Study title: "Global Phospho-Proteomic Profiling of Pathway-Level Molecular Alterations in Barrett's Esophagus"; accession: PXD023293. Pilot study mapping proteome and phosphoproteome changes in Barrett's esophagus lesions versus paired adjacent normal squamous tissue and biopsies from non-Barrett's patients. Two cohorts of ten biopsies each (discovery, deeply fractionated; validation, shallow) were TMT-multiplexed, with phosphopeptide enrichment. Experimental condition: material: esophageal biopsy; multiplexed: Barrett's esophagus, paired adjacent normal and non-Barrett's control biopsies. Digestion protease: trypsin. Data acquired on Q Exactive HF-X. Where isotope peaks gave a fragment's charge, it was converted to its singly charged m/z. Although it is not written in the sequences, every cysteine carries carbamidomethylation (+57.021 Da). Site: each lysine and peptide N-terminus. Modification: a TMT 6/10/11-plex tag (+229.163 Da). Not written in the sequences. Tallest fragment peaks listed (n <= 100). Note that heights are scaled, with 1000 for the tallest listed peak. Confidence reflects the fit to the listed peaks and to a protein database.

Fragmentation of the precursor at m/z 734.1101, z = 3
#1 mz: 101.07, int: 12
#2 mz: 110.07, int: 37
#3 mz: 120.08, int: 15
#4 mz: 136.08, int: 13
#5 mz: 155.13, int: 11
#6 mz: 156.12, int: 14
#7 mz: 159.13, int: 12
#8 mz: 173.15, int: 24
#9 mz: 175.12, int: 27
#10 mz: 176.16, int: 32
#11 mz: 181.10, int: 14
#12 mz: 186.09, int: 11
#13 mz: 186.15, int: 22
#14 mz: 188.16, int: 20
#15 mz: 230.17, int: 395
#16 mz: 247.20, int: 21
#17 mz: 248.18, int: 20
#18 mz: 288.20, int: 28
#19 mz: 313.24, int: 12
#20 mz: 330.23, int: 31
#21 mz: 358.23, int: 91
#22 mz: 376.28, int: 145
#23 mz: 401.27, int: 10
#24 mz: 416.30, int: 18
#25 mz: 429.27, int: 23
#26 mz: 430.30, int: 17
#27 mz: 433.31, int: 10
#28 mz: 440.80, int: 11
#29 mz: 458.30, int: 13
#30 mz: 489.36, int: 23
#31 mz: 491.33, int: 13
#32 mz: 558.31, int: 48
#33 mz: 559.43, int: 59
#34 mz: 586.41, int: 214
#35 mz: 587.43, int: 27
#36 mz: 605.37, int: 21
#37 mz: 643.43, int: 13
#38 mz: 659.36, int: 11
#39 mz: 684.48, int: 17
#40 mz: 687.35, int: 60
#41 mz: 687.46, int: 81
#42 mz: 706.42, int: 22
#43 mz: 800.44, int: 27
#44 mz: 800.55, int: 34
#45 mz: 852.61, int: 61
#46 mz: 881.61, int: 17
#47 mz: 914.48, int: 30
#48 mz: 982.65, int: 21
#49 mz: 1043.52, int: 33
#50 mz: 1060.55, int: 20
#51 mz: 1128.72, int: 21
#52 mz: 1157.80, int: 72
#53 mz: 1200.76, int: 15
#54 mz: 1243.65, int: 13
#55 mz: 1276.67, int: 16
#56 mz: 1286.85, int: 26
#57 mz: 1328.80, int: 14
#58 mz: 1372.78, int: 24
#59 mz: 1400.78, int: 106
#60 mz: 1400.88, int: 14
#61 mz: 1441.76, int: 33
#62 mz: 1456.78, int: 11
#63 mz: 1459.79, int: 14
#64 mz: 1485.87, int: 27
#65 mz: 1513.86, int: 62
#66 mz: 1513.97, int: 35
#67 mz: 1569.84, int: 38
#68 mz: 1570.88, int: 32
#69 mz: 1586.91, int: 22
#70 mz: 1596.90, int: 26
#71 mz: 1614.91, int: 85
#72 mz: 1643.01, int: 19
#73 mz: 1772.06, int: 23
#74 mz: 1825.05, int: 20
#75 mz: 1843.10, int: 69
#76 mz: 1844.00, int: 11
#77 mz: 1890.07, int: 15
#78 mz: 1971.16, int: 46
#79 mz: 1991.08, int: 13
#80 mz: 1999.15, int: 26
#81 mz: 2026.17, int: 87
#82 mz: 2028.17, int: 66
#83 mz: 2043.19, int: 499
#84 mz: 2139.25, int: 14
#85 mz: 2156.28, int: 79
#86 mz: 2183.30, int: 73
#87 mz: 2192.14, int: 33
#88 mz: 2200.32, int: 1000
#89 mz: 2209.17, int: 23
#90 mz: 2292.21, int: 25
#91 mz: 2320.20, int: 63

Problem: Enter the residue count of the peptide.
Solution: Residues: 13.

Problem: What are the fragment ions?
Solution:
376.28 y1 +K
489.36 y2 +L
586.41 y3 +P
687.46 y4 +T
800.55 y5 +L
1157.80 y6 +K
1286.85 y7 +E
1400.88 y8 +N
1513.97 y9 +L
1643.01 y10 +E
1772.06 y11 +E
1843.10 y12 +A
358.23 b1 +Q
429.27 b2 +A
558.31 b3 +E
687.35 b4 +E
800.44 b5 +L
914.48 b6 +N
1043.52 b7 +E
1400.78 b8 +K
1513.86 b9 +L
1614.91 b10 +T
1825.05 b12 +PL
1596.90 b10-H2O
330.23 a1
401.27 a2
659.36 a4
1372.78 a8
1485.87 a9
1586.91 a10
2200.32 parent
101.07 Imm-Q
230.17 tag ion

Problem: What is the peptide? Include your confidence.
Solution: QAEELNEKLTPLK (firm)

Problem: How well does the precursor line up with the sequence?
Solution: A theoretical m/z of 734.1100 puts the error at +0.1 ppm.

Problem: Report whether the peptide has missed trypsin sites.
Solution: Total missed: 1 (after K8).

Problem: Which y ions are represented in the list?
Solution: y1, y2, y3, y4, y5, y6, y7, y8, y9, y10, y11 and y12.

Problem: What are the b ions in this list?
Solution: b1, b2, b3, b4, b5, b6, b7, b8, b9, b10 and b12.